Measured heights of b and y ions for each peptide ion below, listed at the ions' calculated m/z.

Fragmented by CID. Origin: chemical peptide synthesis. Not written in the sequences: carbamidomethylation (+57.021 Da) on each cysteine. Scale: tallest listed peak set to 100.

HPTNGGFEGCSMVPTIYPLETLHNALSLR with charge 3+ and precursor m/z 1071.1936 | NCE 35
(336.1666 0.3%) [b3]
(356.1641 0.4%) [b7^2]
(375.2350 3.0%) [y3]
(405.7327 0.8%) [y7^2]
(449.1961 1.3%) [b9^2]
(450.2096 0.4%) [b4]
(462.2747 0.7%) [y8^2]
(488.3191 2.8%) [y4]
(507.2310 0.1%) [b5]
(512.7985 1.1%) [y9^2]
(529.2114 0.5%) [b10^2]
(559.3562 4.8%) [y5]
(564.2525 3.5%) [b6]
(572.7275 2.1%) [b11^2]
(577.3198 1.4%) [y10^2]
(633.8619 1.7%) [y11^2]
(638.2477 3.8%) [b12^2]
(673.3992 16.2%) [y6]
(682.3882 33.3%) [y12^2]
(687.7819 8.3%) [b13^2]
(711.3209 1.9%) [b7]
(763.9199 25.4%) [y13^2]
(786.8322 1.7%) [b15^2]
(810.4581 28.0%) [y7]
(820.4620 7.5%) [y14^2]
(840.3635 4.5%) [b8]
(843.3741 3.6%) [b16^2]
(897.3849 3.8%) [b9]
(919.5121 91.1%) [y16^2]
(923.5421 9.4%) [y8]
(924.9058 7.6%) [b17^2]
(969.0464 10.0%) [y17^2]
(973.4322 1.3%) [b18^2]
(1024.5898 15.3%) [y9]
(1029.9742 0.6%) [b19^2]
(1034.5667 2.1%) [y18^2]
(1057.4156 1.3%) [b10]
(1078.0826 2.2%) [y19^2]
(1094.4955 0.5%) [b20^2]
(1144.4476 4.6%) [b11]
(1153.6324 9.7%) [y10]
(1158.0979 2.4%) [y20^2]
(1186.6086 5.9%) [y21^2]
(1201.5614 0.2%) [b22^2]
(1251.1300 4.7%) [y22^2]
(1266.7164 5.3%) [y11]
(1270.0908 7.3%) [b23^2]
(1275.4882 8.4%) [b12]
(1324.6642 0.7%) [y23^2]
(1327.1123 2.6%) [b24^2]
(1362.6309 1.1%) [b25^2]
(1363.7692 83.2%) [y12]
(1374.5565 45.9%) [b13]
(1381.6857 3.2%) [y25^2]
(1419.1729 7.3%) [b26^2]
(1438.7072 18.9%) [y26^2]
(1462.6890 1.4%) [b27^2]
(1471.6093 5.9%) [b14]
(1489.2310 100.0%) [y27^2]
(1519.2310 2.3%) [b28^2]
(1526.8325 42.7%) [y13]
(1537.7573 3.1%) [y28^2]
(1572.6570 1.5%) [b15]
(1639.9166 2.8%) [y14]
(1685.7411 6.4%) [b16]
(1740.9644 2.5%) [y15]
(1838.0171 32.2%) [y16]
(1848.8043 6.4%) [b17]
(1937.0854 1.4%) [y17]

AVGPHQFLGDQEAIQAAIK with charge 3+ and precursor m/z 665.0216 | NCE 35
(228.1343 0.6%) [b3]
(260.1969 10.8%) [y2]
(265.6685 0.6%) [y5^2]
(322.2105 2.0%) [y6^2]
(325.1870 1.1%) [b4]
(331.2340 8.1%) [y3]
(357.7291 2.5%) [y7^2]
(369.1901 1.4%) [b7^2]
(402.2711 19.7%) [y4]
(422.2504 2.0%) [y8^2]
(425.7321 7.3%) [b8^2]
(454.2429 3.0%) [b9^2]
(462.2459 4.7%) [b5]
(486.2797 11.8%) [y9^2]
(511.7563 19.1%) [b10^2]
(530.3297 49.6%) [y5]
(572.3038 8.3%) [y11^2]
(575.7856 33.1%) [b11^2]
(590.3045 12.6%) [b6]
(628.8459 7.6%) [y12^2]
(640.3069 83.9%) [b12^2]
(643.4138 78.1%) [y6]
(675.8255 30.0%) [b13^2]
(702.3801 4.3%) [y13^2]
(714.4509 98.4%) [y7]
(732.3675 22.6%) [b14^2]
(737.3729 10.2%) [b7]
(766.4094 3.2%) [y14^2]
(796.3968 30.5%) [b15^2]
(831.9153 31.7%) [b16^2]
(834.9388 2.5%) [y15^2]
(843.4935 48.1%) [y8]
(850.4570 33.1%) [b8]
(867.4339 90.6%) [b17^2]
(883.4652 4.5%) [y16^2]
(907.4785 12.4%) [b9]
(911.9760 19.2%) [y17^2]
(923.9760 100.0%) [b18^2]
(961.5101 0.3%) [y18^2]
(971.5520 7.7%) [y9]
(1022.5054 18.5%) [b10]
(1086.5790 1.6%) [y10]
(1143.6005 5.6%) [y11]
(1150.5640 4.6%) [b11]
(1256.6844 0.1%) [y12]
(1279.6066 1.2%) [b12]
(1350.6437 1.5%) [b13]
(1403.7529 0.1%) [y13]
(1463.7278 0.6%) [b14]
(1531.8115 0.1%) [y14]

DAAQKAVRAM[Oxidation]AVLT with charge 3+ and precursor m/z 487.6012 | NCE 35
(187.0713 4.1%) [b2]
(233.1496 5.9%) [y2]
(258.1085 1.9%) [b3]
(293.1532 0.2%) [b6^2]
(332.2180 0.4%) [y3]
(386.1670 2.7%) [b4]
(389.2180 1.8%) [y7^2]
(403.2551 0.9%) [y4]
(438.7522 2.3%) [y8^2]
(456.2565 2.8%) [b9^2]
(474.2708 2.9%) [y9^2]
(514.2620 0.7%) [b5]
(529.7742 4.4%) [b10^2]
(538.3182 0.7%) [y10^2]
(565.2928 5.6%) [b11^2]
(585.2991 2.2%) [b6]
(614.8270 47.4%) [b12^2]
(621.3276 1.2%) [y6]
(637.8661 1.8%) [y12^2]
(671.3690 100.0%) [b13^2]
(684.3675 0.6%) [b7]
(777.4287 0.1%) [y7]
(840.4686 0.2%) [b8]
(876.4971 0.1%) [y8]
(911.5057 0.2%) [b9]
(947.5342 0.1%) [y9]
(1058.5411 0.1%) [b10]
(1129.5782 0.1%) [b11]
(1228.6467 0.1%) [b12]

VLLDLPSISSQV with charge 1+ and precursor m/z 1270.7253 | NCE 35
(420.2089 0.8%) [y4]
(441.2708 1.6%) [b4]
(533.2930 2.0%) [y5]
(554.3548 3.2%) [b5]
(620.3250 0.3%) [y6]
(651.4076 1.8%) [b6]
(717.3777 100.0%) [y7]
(738.4396 18.7%) [b7]
(830.4618 22.3%) [y8]
(851.5237 45.2%) [b8]
(938.5557 15.9%) [b9]
(945.4888 7.5%) [y9]
(1025.5878 12.1%) [b10]
(1058.5729 13.7%) [y10]
(1153.6464 38.1%) [b11]
(1171.6569 1.7%) [y11]

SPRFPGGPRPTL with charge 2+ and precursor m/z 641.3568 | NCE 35
(185.0921 0.5%) [b2]
(233.1496 1.3%) [y2]
(320.6925 0.1%) [y6^2]
(330.2024 5.2%) [y3]
(341.1932 8.1%) [b3]
(350.1823 0.3%) [b7^2]
(471.2638 4.5%) [y9^2]
(476.7592 38.0%) [b9^2]
(486.3035 1.6%) [y4]
(488.2616 5.9%) [b4]
(525.2856 1.4%) [b10^2]
(549.3143 16.9%) [y10^2]
(575.8094 16.5%) [b11^2]
(583.3562 4.1%) [y5]
(585.3143 100.0%) [b5]
(642.3358 0.1%) [b6]
(697.3992 3.0%) [y7]
(699.3573 6.0%) [b7]
(794.4519 36.0%) [y8]
(796.4100 2.0%) [b8]
(941.5203 20.8%) [y9]
(952.5112 2.1%) [b9]
(1049.5640 0.2%) [b10]
(1150.6116 0.1%) [b11]

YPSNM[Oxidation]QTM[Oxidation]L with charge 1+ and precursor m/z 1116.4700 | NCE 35
(348.1554 0.6%) [b3]
(380.1850 6.3%) [y3]
(462.1983 20.0%) [b4]
(508.2436 17.3%) [y4]
(609.2337 54.0%) [b5]
(655.2789 45.1%) [y5]
(737.2923 70.4%) [b6]
(769.3219 46.7%) [y6]
(838.3400 100.0%) [b7]
(856.3539 54.3%) [y7]
(953.4067 90.3%) [y8]
(985.3754 72.0%) [b8]